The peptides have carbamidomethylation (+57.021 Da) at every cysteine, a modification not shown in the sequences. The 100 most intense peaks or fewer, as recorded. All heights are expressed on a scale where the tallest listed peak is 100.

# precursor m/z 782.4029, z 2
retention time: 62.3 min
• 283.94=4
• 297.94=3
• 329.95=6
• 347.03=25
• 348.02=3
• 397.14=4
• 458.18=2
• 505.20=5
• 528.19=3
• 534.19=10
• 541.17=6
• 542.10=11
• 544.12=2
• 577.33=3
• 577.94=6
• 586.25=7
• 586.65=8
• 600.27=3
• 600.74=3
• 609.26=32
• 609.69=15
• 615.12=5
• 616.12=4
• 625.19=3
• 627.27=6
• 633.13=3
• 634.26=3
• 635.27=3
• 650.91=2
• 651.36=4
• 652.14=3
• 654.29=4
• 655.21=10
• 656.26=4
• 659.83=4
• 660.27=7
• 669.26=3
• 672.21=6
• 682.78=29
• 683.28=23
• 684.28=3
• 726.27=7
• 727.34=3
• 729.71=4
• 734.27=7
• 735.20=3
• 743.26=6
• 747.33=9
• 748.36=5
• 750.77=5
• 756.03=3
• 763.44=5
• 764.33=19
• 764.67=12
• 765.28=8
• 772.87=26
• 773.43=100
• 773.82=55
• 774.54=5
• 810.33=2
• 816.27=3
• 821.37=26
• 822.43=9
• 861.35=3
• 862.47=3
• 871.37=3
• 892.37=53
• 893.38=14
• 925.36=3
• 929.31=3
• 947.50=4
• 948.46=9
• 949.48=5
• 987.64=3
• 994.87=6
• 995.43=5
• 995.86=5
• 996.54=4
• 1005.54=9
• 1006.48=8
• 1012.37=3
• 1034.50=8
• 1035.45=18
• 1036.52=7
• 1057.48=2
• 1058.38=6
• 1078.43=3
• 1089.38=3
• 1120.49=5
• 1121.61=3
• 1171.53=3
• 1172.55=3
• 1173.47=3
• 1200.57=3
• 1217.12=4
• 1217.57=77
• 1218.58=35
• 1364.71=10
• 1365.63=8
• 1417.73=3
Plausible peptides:
1. QAFPDIASTVNTATK: 99%
PTMs: none; Calculated mass: 1562.7940 Da; Backbone bonds with an ion: 8 of 14; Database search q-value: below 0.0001
Assigned peaks: 347.03 -> b_3 | 534.19 -> y_5 | 541.17 -> b_5-18 | 542.10 -> b_5-17 | 609.26 -> y_12(2+) | 654.29 -> b_6-18 | 655.21 -> b_6-17 | 656.26 -> b_6-17 M+1 | 672.21 -> b_6 | 682.78 -> y_13(2+) | 726.27 -> b_7-17 | 727.34 -> b_7-17 M+1 | 734.27 -> y_7 | 735.20 -> y_7 M+1 | 743.26 -> b_7 | 773.43 -> prec-18(2+) | 821.37 -> y_8 | 822.43 -> y_8 M+1 | 892.37 -> y_9 | 893.38 -> y_9 M+1 | 1005.54 -> y_10 | 1012.37 -> b_10-18 | 1120.49 -> y_11 | 1121.61 -> y_11 M+1 | 1200.57 -> y_12-17 | 1217.57 -> y_12 | 1218.58 -> y_12 M+1 | 1364.71 -> y_13 | 1365.63 -> y_13 M+1

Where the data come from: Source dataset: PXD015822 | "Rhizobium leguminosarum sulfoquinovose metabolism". Sample: Rhizobium cf. leguminosarum. The protease here was trypsin. Fragmentation: CID; instrument: LTQ Orbitrap Elite. Low-resolution MS/MS; allow 0.5 m/z on fragment masses.